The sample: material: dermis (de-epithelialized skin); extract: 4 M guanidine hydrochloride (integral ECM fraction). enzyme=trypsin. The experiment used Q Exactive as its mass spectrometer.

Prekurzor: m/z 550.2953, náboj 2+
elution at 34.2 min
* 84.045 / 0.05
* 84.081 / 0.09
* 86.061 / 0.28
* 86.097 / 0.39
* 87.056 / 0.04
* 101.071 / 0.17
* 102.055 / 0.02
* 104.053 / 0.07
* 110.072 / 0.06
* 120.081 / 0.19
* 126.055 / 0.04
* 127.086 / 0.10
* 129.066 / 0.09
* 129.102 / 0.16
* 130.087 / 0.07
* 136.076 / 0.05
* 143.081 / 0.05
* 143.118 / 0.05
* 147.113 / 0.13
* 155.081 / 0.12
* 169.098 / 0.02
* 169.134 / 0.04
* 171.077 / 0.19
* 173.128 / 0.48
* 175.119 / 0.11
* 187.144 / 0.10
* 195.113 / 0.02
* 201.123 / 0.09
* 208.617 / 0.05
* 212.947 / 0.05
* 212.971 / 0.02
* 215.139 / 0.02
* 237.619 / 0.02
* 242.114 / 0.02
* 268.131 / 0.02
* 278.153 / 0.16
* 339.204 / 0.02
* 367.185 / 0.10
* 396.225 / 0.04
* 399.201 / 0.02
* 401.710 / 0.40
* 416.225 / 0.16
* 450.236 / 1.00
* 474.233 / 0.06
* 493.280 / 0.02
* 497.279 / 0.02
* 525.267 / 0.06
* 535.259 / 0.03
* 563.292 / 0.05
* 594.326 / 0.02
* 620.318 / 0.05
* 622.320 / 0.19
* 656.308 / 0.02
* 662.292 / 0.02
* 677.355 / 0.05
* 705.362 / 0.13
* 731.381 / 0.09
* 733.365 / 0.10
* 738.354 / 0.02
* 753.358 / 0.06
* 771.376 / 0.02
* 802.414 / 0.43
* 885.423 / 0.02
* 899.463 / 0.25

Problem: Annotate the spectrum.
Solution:
147.113,y1 +K
278.153,y2 +M
535.259,y4 +QE
705.362,y6 +GI
802.414,y7 +P
401.710,y7(2+)
899.463,y8 +P
450.236,y8(2+)
201.123,b2 +SI
129.102,y1-18
130.087,y1-17
173.128,a2
127.086,internal PG-28
155.081,internal PG
195.113,internal PP
396.225,internal PGIQ
493.280,internal PPGIQ
525.267,internal PGIQE
622.320,internal PPGIQE
656.308,internal PGIQEM
84.045,Imm-E-18
84.081,Imm-K-17
86.097,Imm-L/I
101.071,Imm-Q
102.055,Imm-E
104.053,Imm-M

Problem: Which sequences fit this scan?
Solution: SIPPGIQEMK [firm]

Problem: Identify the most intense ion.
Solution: The peak at m/z 450.236 is y8(2+): the last 8 residues (PPGIQEMK), charge 2+.

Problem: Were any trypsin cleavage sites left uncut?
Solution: Zero.

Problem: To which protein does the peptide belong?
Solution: Extracellular matrix protein 2 (ECM2, O94769), residues 622 to 631.

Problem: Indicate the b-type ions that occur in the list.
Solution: b2.